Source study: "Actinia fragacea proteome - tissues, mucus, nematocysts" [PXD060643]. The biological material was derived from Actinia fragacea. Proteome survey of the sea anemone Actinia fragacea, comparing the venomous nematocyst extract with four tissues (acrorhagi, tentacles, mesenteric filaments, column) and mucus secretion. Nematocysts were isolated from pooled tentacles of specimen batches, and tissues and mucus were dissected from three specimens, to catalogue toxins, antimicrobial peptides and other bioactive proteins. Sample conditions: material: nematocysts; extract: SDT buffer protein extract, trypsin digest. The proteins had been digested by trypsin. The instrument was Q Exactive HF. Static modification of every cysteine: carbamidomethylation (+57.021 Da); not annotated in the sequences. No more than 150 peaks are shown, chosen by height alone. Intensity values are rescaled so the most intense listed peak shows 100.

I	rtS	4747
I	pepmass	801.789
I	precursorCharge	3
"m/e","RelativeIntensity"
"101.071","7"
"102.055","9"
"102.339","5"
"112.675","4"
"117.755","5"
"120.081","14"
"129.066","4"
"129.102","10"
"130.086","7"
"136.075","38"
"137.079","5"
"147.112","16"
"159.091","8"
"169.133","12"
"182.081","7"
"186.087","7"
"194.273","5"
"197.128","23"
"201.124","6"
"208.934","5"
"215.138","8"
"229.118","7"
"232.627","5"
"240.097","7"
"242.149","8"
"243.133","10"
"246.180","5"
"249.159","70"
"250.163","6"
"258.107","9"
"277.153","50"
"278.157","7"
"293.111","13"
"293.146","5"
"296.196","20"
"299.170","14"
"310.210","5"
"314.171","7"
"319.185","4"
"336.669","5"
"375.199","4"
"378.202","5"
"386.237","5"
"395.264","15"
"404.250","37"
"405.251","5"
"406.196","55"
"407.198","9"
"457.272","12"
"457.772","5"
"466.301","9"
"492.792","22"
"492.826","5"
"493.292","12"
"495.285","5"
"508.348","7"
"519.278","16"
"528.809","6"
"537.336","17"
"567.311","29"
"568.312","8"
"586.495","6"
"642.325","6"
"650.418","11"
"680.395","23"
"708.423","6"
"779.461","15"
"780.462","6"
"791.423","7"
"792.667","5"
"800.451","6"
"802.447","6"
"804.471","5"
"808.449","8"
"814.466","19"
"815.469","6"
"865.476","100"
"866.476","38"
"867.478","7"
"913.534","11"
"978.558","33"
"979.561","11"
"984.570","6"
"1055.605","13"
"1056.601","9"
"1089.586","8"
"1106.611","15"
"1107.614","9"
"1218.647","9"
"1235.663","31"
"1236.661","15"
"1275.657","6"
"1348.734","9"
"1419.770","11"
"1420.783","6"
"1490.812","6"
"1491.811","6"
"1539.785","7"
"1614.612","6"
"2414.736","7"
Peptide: LYELPVVVAAIEQLGQLYGTVK, probability 99%
Modified residues: none; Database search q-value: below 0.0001; Neutral mass: 2402.345 Da; Residues the ladder does not order: L1-Y2, P5-V7, G19-T20
Identified fragments: 147.112 y1 | 246.180 y2 | 404.250 y4 | 567.311 y5 | 680.395 y6 | 808.449 y7 | 865.476 y8 | 978.558 y9 | 1106.611 y10 | 1235.663 y11 | 1348.734 y12 | 1419.770 y13 | 1490.812 y14 | 277.153 b2 | 406.196 b3 | 519.278 b4 | 814.466 b7 | 913.534 b8 | 984.570 b9 | 1055.605 b10 | 129.102 y1-H2O | 130.086 y1-NH3 | 386.237 y4-H2O | 791.423 y7-NH3 | 1089.586 y10-NH3 | 249.159 a2 | 378.202 a3 | 169.133 internal-PV-CO | 186.087 internal-GQ | 197.128 internal-PV | 201.124 internal-TV | 215.138 internal-EL-CO | 240.097 internal-EQ-H2O | 242.149 internal-QL | 243.133 internal-EL | 258.107 internal-EQ | 293.111 internal-YE | 296.196 internal-PVV | 299.170 internal-QLG | 310.210 internal-LPV | 314.171 internal-AIE | 395.264 internal-PVVV | 466.301 internal-PVVVA | 537.336 internal-PVVVAA | 101.071 imm. Q | 102.055 imm. E | 136.075 imm. Y | 137.079 imm. Y iso1 | 250.163 a2 iso1 | 278.157 b2 iso1 | 405.251 y4 iso1 | 407.198 b3 iso1 | 568.312 y5 iso1 | 815.469 b7 iso1 | 866.476 y8 iso1 | 867.478 y8 iso2 | 979.561 y9 iso1 | 1056.601 b10 iso1 | 1107.614 y10 iso1 | 1236.661 y11 iso1 | 1420.783 y13 iso1 | 1491.811 y14 iso1